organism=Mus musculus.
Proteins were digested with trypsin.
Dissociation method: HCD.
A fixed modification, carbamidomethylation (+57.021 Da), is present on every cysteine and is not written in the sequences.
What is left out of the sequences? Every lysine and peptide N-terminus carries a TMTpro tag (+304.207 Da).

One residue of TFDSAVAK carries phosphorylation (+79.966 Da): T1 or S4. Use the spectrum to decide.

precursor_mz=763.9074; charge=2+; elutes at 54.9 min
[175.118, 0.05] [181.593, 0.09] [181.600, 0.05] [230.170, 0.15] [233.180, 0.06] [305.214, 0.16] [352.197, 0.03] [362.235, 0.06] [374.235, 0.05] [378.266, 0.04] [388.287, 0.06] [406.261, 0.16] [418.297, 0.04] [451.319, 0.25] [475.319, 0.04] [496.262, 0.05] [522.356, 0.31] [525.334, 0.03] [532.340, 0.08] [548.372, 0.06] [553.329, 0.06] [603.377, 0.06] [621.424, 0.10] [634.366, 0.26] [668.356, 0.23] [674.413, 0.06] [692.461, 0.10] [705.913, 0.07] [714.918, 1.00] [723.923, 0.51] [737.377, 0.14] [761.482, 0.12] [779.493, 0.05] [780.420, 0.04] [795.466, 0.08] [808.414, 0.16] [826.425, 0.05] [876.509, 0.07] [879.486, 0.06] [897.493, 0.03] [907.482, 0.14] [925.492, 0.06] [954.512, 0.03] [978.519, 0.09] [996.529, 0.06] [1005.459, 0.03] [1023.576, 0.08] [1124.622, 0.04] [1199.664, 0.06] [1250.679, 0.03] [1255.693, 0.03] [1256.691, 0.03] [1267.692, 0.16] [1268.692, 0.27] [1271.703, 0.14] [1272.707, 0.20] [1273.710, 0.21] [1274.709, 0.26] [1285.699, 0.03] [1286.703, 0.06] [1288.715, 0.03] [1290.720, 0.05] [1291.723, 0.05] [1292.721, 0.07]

Assigned site S4: TFDS[+79.9663]AVAK. A fit to b1+ at 406.261, b2+ at 553.329 and b3+ at 668.356 is obtained with S4 and not with T1.

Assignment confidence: 99%
What each peak is: 451.319 = y1+, 522.356 = y2+, 621.424 = y3+, 692.461 = y4+, 406.261 = b1+, 553.329 = b2+, 668.356 = b3+, 1005.459 = b6+, 761.482 = y5-H3PO4+, 876.509 = y6-H3PO4+, 1023.576 = y7-H3PO4+, 737.377 = b4-H3PO4+, 808.414 = b5-H3PO4+, 907.482 = b6-H3PO4+, 978.519 = b7-H3PO4+, 378.266 = a1+, 525.334 = a2+, 714.918 = parent-H3PO4++, 305.214 = cleaved tag